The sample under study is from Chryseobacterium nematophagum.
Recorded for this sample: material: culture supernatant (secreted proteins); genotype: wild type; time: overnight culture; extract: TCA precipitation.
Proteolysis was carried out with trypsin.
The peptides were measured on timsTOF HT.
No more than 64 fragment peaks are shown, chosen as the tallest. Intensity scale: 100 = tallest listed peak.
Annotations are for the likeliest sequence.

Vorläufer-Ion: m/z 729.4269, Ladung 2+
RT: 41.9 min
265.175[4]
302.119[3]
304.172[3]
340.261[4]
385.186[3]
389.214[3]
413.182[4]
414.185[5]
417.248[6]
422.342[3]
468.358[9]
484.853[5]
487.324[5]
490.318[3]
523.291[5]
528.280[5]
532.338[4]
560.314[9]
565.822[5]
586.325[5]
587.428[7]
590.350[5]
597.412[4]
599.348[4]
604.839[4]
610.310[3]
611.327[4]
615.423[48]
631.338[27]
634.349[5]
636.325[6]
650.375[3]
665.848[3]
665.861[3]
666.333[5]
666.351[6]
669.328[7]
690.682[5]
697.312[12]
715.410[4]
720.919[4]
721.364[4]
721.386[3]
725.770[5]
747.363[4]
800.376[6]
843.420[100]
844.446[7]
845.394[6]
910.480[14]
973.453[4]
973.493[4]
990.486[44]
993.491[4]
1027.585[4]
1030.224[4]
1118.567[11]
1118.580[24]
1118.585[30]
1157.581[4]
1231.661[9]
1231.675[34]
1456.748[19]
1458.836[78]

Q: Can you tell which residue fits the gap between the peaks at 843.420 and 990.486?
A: The peaks are 147.066 apart, matching phenylalanine (F) with residue mass 147.068.

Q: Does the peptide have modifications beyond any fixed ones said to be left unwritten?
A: No, none to report.

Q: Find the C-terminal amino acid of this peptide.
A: K, lysine.

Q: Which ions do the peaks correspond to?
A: {"560.31": "y5", "631.34": "y6", "843.42": "y8", "990.49": "y9", "1118.59": "y10", "1231.68": "y11", "340.26": "b3", "468.36": "b4", "615.42": "b5", "1027.59": "b9", "973.45": "y9-NH3", "597.41": "b5-H2O", "587.43": "a5", "720.92": "precursor-NH3²⁺"}

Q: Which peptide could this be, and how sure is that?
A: LIIKFPDAEGNIK [0.99]

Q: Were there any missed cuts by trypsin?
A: No cut occurred after K4, so the count is 1.

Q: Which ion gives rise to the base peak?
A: The ion y8 accounts for m/z 843.420: the last 8 residues (PDAEGNIK), charge 1+.

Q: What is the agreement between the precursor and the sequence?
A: Calculation gives m/z 729.4218, hence an error of +7.0 ppm.